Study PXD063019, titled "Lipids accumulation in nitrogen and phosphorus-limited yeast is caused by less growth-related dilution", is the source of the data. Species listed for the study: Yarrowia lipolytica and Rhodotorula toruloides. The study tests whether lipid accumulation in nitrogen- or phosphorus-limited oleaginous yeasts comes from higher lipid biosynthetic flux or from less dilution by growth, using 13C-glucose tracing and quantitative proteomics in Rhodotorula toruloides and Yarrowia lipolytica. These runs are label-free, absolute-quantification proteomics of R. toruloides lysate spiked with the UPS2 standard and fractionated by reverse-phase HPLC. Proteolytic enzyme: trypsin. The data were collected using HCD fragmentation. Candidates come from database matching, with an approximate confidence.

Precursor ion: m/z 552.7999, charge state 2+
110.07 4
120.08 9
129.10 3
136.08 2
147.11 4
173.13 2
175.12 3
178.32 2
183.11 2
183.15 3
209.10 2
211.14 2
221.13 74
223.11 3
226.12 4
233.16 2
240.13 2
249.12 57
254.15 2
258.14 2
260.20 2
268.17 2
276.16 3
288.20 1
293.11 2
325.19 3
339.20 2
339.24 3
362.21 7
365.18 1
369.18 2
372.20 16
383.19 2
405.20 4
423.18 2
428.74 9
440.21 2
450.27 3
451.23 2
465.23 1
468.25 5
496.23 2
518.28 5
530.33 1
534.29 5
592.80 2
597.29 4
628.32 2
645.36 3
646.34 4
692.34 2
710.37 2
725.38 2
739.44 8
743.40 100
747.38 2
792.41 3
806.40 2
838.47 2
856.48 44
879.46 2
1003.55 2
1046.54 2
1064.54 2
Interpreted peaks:
743.40  y6
221.13  a2
249.12  b2
856.48  y7
372.20  y6^2
428.74  y7^2
120.08  immonium F
362.21  b3
468.25  int PQLE
518.28  y4
646.34  y5
147.11  y1
226.12  int PQ
405.20  y3
597.29  int PQLEE
183.15  int LP-28
276.16  y2
129.10  y1-18
339.20  int LPQ
258.14  y2-18
838.47  y7-18
725.38  y6-18
211.14  int LP
1003.55  y8
Candidates:
1. TFLPQLEEK (firm, 99%)
Modifications: none
Elemental formula: C51H81N11O16
Monoisotopic mass: 1103.5863 Da
Precursor mass error: -0.9 ppm
Backbone bonds with an ion: 8 of 8
Order not shown by the fragments: none